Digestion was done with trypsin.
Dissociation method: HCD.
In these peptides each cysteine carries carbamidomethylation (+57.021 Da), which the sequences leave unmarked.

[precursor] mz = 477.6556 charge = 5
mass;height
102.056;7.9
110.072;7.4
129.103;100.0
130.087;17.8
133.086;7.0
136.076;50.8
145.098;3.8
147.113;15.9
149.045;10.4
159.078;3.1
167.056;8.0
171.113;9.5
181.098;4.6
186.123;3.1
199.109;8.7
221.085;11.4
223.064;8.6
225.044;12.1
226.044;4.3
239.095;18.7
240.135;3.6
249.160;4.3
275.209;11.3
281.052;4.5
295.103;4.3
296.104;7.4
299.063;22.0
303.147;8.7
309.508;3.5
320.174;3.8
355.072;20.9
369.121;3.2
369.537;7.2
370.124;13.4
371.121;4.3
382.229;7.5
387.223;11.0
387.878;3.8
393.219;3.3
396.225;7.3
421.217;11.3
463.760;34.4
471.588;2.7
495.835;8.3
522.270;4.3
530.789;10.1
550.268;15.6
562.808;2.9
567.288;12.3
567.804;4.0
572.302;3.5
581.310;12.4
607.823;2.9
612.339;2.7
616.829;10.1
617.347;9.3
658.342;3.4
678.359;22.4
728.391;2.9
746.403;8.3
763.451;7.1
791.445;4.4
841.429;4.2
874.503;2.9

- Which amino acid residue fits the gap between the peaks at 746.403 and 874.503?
  gap=128.100; residue=lysine (K); residue mass=128.095

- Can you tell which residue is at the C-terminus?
  K, that is, lysine.

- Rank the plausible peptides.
  YRTEKIYPTATGEKEENVKK (prob. 99%)

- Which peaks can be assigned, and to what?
  102.056 -> imm. E; 129.103 -> y1-H2O; 130.087 -> y1-NH3; 136.076 -> imm. Y; 147.113 -> y1; 275.209 -> y2; 303.147 -> b2-NH3; 320.174 -> b2; 387.223 -> b6-H2O^2+; 387.878 -> y10^3+; 396.225 -> b6^2+; 421.217 -> b3; 522.270 -> y9-NH3^2+; 530.789 -> y9^2+; 550.268 -> b4; 567.804 -> b9-H2O^2+; 572.302 -> y10-H2O^2+; 581.310 -> y10^2+; 607.823 -> y11-H2O^2+; 612.339 -> y16^3+; 616.829 -> y11^2+; 658.342 -> y12-H2O^2+; 678.359 -> b5; 728.391 -> y6-H2O; 746.403 -> y6; 763.451 -> a6; 791.445 -> b6; 874.503 -> y7

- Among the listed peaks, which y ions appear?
  y1, y2, y6, y7, y9, y10, y11 and y16.

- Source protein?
  Tyrosine-protein phosphatase non-receptor type 12 (PTPN12, Q05209), residues 42 to 61.

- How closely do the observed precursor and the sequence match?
  Calculated m/z: 477.6549; error: +1.4 ppm.